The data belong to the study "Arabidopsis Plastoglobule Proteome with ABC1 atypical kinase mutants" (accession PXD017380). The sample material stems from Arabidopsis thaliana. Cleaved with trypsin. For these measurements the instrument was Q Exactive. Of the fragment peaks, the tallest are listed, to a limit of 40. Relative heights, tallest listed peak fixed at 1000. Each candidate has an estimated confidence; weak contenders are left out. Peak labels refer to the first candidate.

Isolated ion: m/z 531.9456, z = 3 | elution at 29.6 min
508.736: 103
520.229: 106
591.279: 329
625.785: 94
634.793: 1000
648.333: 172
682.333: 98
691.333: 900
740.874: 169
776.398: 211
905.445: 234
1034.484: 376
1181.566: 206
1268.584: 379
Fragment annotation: y4 (520.229); y5 (648.333); y6 (776.398); y7 (905.445); y8 (1034.484); y9 (1181.566); y9++ (591.279); y10 (1268.584); y10++ (634.793); y11++ (691.333); y12++ (740.874); y8-H2O++ (508.736); y10-H2O++ (625.785); y11-H2O++ (682.333)
Best match: IVISFEEQKEESR (firm, 99%)
Modifications: none | Formula: C69H112N18O25 | Calculated monoisotopic mass: 1592.8046 Da | Error: +6.5 ppm | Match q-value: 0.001 | Neutral mass: 1592.815 Da | Peptide ends: one end was not made by the enzyme